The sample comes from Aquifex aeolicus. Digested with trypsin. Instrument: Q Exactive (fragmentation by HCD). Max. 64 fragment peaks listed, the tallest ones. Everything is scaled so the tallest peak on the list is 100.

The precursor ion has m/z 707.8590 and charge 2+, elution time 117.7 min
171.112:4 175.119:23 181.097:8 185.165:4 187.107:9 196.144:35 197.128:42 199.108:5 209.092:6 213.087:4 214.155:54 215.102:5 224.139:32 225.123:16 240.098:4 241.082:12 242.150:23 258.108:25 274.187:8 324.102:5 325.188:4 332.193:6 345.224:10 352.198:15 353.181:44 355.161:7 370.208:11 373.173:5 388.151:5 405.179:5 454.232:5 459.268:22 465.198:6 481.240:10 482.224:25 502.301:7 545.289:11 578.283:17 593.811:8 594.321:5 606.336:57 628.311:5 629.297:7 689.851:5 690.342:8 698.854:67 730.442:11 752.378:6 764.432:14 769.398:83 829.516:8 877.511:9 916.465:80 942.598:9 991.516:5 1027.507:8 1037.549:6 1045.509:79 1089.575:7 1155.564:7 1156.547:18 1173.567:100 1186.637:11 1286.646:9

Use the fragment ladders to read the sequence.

The precursor at m/z 707.8590, charge 2+, has a neutral mass of 1413.703 Da.

From the C-terminus, the y series, with water plus one proton (19.018) as its origin:
y1 175.119: +156.101 = R
y2 274.187: +99.068 = V
y3 345.224: +71.037 = A
y4 459.268: +114.044 = N
y5 606.336: +147.068 = F
y6 769.398: +163.062 = Y
y7 916.465: +147.067 = F
y8 1045.509: +129.044 = E
y9 1173.567: +128.058 = Q
y10 1286.646: +113.079 = L/I
Last y ion to whole peptide (MH+): 128.06 = Q

Beginning at a proton (1.007), read the b ions from the N-terminus:
b2 242.150: +241.143 = tentatively L/I + Q, order unknown
b3 370.208: +128.058 = Q

Match = QLQEFYFNAVR, mass (calc.) = 1413.704 Da. Note that the steps do not separate L from I.

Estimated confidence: 99%
Identified fragments: 175.12 [y1+]; 274.19 [y2+]; 345.22 [y3+]; 459.27 [y4+]; 606.34 [y5+]; 769.40 [y6+]; 916.47 [y7+]; 1045.51 [y8+]; 1173.57 [y9+]; 1286.65 [y10+]; 242.15 [b2+]; 370.21 [b3+]; 752.38 [y6-NH3+]; 1027.51 [y8-H2O+]; 1155.56 [y9-H2O+]; 1156.55 [y9-NH3+]; 578.28 [y9-H2O++]; 224.14 [b2-H2O+]; 225.12 [b2-NH3+]; 352.20 [b3-H2O+]; 353.18 [b3-NH3+]; 481.24 [b4-H2O+]; 482.22 [b4-NH3+]; 628.31 [b5-H2O+]; 629.30 [b5-NH3+]; 214.16 [a2+]; 698.85 [p-H2O++]; 171.11 [internal AV]; 240.10 [internal QE-H2O]; 258.11 [internal QE]; 405.18 [internal QEF]
Likely also present: EATAVLVGVNTVIK/2 at m/z 707.42, with 373.17 [b4+]; 730.44 [y7+]; 829.52 [y8+]; 942.60 [y9+]